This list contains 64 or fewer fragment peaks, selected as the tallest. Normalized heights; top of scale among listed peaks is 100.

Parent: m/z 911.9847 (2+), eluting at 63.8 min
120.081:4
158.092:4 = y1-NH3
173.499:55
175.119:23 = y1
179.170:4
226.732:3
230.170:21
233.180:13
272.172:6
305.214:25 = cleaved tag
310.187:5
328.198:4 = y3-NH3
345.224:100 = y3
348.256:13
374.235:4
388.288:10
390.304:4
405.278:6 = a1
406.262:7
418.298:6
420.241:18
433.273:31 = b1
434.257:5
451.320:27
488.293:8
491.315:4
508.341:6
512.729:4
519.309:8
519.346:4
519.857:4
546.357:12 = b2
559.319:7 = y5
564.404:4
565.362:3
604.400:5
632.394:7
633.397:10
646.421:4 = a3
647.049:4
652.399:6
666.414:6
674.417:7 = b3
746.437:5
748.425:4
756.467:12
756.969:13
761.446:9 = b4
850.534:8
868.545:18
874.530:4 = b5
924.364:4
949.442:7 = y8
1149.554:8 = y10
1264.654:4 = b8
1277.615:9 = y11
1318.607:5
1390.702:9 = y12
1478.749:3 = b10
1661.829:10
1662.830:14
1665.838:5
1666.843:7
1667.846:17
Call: (tmtpro)-QIQSLTC(cam)EVDGLR (0.99)
PTMs: a TMTpro tag on the N-terminus and carbamidomethylation on C7; Calculated mass: 1821.9579 Da; Mass error: -1.7 ppm; Bonds covered: 8 of 12; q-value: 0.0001; Measured neutral mass: 1821.955 Da

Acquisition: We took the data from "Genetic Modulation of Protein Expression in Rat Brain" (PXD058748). Sample organism: Rattus norvegicus. Experimental condition: material: whole brain. Cleavage enzyme: trypsin. Measured on Orbitrap Fusion (HCD).